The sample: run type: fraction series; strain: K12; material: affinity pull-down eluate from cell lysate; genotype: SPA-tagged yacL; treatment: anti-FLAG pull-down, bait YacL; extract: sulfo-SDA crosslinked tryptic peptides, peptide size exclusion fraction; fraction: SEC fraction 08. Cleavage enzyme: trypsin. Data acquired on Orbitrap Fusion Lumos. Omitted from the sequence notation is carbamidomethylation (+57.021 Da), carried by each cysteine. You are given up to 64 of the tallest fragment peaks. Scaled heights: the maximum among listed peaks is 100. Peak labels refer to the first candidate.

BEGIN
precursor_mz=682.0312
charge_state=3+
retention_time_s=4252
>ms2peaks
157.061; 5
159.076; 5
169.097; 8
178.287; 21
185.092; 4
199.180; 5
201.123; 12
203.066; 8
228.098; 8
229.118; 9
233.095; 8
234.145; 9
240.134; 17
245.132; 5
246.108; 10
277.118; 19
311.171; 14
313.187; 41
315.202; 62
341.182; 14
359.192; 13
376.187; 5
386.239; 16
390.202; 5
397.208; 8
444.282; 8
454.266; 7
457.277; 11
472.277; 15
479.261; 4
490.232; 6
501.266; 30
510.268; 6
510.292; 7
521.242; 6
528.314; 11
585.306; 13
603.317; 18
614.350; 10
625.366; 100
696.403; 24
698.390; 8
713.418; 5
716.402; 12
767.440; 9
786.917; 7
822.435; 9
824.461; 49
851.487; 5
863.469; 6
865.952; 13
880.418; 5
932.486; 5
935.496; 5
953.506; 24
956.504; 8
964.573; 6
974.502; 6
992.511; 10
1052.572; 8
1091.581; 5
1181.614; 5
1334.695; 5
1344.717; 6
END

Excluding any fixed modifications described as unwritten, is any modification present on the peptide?
No.

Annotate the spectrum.
  315.202 y3+
  386.239 y4+
  457.277 y5+
  528.314 y6+
  625.366 y7+
  313.187 y7++
  696.403 y8+
  767.440 y9+
  824.461 y10+
  953.506 y11+
  1052.572 y12+
  1181.614 y13+
  159.076 b2+
  246.108 b3+
  359.192 b4+
  472.277 b5+
  603.317 b6+
  716.402 b7+
  863.469 b8+
  992.511 b9+
  1091.581 b10+
  201.123 y2-NH3+
  935.496 y11-H2O+
  228.098 b3-H2O+
  341.182 b4-H2O+
  454.266 b5-H2O+
  585.306 b6-H2O+
  698.390 b7-H2O+
  974.502 b9-H2O+
  444.282 a5+
  169.097 internal AP
  229.118 internal EV
  240.134 internal AAP
  245.132 internal IM
  277.118 internal FE
  311.171 internal AAPA
  376.187 internal FEV
  390.202 internal IFE
  479.261 internal PAAAPA
  521.242 internal MIFE

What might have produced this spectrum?
TGSLIMIFEVEGAAPAAAPAK 99%

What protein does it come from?
Dihydrolipoyllysine-residue acetyltransferase component of pyruvate dehydrogenase complex (aceF, P06959), residues 271 to 291.

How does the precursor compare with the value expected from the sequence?
The theoretical m/z is 682.0310, which gives an error of +0.3 ppm.